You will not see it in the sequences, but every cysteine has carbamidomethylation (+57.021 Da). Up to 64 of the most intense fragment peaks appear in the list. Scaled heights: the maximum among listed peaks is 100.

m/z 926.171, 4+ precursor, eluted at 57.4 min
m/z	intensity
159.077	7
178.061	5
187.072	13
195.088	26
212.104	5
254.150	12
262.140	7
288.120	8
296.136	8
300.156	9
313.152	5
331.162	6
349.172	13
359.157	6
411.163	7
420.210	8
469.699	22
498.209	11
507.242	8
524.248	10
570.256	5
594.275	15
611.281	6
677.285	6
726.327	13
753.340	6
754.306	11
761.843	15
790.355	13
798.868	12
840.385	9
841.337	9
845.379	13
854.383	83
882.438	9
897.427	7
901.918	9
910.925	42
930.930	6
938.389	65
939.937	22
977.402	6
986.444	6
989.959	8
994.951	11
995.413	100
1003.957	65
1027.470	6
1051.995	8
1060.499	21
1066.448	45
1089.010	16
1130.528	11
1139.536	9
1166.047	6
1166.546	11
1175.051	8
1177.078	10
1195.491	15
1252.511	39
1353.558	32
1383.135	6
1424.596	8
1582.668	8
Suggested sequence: GHTDLSSSLEHGTEAGQIGELGTATGEAGPSCSSASDK
Certainty: 0.99
Monoisotopic mass: 3700.6395 Da; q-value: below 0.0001; Neutral mass: 3700.655 Da
Ions assigned: 159.077: int GT | 187.072: int GE | 195.088: b2 | 262.140: y2 | 288.120: int GTE | 296.136: b3 | 300.156: int IGE | 313.152: int AGPS | 331.162: y3-H2O | 349.172: y3 | 359.157: int GTEA | 411.163: b4 | 420.210: y4 | 469.699: y9^2 | 498.209: y10^2 | 507.242: y5 | 524.248: b5 | 594.275: y6 | 611.281: b6 | 677.285: y14^2 | 726.327: b14^2 | 754.306: y7 | 761.843: b15^2 | 790.355: b16^2 | 841.337: y8 | 845.379: b17-H2O^2 | 854.383: b17^2 | 901.918: b18-H2O^2 | 910.925: b18^2 | 930.930: b19-NH3^2 | 938.389: y9 | 977.402: y10-H2O | 994.951: b20-H2O^2 | 995.413: y10 | 1003.957: b20^2 | 1027.470: b10 | 1051.995: b21-NH3^2 | 1060.499: b21^2 | 1066.448: y11 | 1089.010: b22^2 | 1130.528: b23-H2O^2 | 1139.536: b23^2 | 1166.047: b24-H2O^2 | 1166.546: b24-NH3^2 | 1175.051: b24^2 | 1195.491: y12 | 1252.511: y13 | 1353.558: y14 | 1424.596: y15 | 1582.668: y17

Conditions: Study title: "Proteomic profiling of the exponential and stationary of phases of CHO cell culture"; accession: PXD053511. Organism: Cricetulus griseus. Sample conditions: strain: CHO-K1GS (non-antibody producing); material: cell pellet; medium: CD FortiCHO with 4 mM L-glutamine; treatment: cycloheximide before harvest; dose: 100 µg/ml for 5 min; time: 96 h (exponential phase). Peptides were produced with trypsin as the protease. Data were collected with HCD fragmentation on Orbitrap Eclipse.